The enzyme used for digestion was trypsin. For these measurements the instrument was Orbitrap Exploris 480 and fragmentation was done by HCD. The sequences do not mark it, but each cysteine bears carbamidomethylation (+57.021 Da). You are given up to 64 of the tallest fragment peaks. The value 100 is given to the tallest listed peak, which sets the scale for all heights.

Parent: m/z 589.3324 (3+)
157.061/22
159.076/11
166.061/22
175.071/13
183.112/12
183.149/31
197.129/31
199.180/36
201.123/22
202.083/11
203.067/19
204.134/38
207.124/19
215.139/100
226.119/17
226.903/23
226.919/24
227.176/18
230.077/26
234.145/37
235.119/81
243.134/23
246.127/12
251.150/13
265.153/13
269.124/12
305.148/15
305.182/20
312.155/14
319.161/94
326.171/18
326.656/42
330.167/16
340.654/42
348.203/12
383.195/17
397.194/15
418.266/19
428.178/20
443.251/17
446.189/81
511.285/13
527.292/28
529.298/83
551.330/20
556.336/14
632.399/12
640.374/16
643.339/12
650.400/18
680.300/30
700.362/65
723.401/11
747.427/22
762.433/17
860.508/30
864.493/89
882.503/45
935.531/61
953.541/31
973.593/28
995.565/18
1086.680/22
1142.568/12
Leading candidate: ELLGRVVDALGNPIDGK
Est. probability: 99%
PTMs: none
Chemical formula: C77H132N22O25
Theoretical neutral mass: 1764.9734 Da
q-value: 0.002
Termini: one end was not made by the enzyme
Order taken from the database: E1-L2, L3-D8, P13-I14, G16-K17
Fragment annotation: 215.139 -> a2, 319.161 -> y3, 864.493 -> b8-18, 529.298 -> y5, 700.362 -> y7, 935.531 -> b9-18, 882.503 -> b8, 204.134 -> y2, 953.541 -> b9, 243.134 -> b2, 551.330 -> b5-18, 326.171 -> internal PID, 650.400 -> b6-18, 383.195 -> internal PIDG, 762.433 -> y15^2+, 511.285 -> y5-18, 265.153 -> y5^2+, 269.124 -> internal GNP, 643.339 -> y6